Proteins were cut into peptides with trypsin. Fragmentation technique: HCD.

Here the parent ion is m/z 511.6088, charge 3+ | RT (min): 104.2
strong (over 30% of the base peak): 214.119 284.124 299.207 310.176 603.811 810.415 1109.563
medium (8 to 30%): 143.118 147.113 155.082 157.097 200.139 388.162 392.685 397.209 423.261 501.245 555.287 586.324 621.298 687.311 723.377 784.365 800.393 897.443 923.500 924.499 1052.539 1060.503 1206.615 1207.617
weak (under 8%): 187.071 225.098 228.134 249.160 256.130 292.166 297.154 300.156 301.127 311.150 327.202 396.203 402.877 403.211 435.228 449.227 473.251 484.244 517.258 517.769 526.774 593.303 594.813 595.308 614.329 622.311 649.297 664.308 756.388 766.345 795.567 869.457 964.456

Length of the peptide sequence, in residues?
14 residues in total.

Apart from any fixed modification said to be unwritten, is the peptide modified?
Negative.

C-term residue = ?
Lysine, K.

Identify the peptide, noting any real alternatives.
VGGLPGELSHYIYK
Conf.: firm, 99%
Also possible: none

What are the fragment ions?
- y10^2, 603.811
- b3, 214.119
- y2, 310.176
- internal PGE, 284.124
- y9, 1109.563
- a4, 299.207
- y6, 810.415
- b2, 157.097
- y10 isotope, 1207.617
- y10, 1206.615
- y1, 147.113
- y4, 586.324
- y7 isotope, 924.499
- internal LSHY, 501.245
- y7, 923.500
- internal PGELSH, 621.298
- y9^2, 555.287
- y5, 723.377
- internal PG, 155.082
- internal SHY, 388.162
- internal LPGE, 397.209
- y3, 423.261
- y8, 1052.539
- internal GGL, 228.134
- y2-18, 292.166
- internal SH, 225.098
- internal GEL, 300.156
- y8-18^2, 517.769
- internal HY, 301.127
- y8^2, 526.774
- internal PGELS, 484.244
- internal GE, 187.071
- b4, 327.202

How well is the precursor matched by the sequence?
The m/z should be 511.6084 in theory, so the error is +0.7 ppm.

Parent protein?
L-glutamate gamma-semialdehyde dehydrogenase (AZI85_15625, A0A150WUJ8, Bdellovibrio bacteriovorus), residues 615 to 628 (not unique: other genes encoding it, 2).

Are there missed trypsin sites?
None were missed.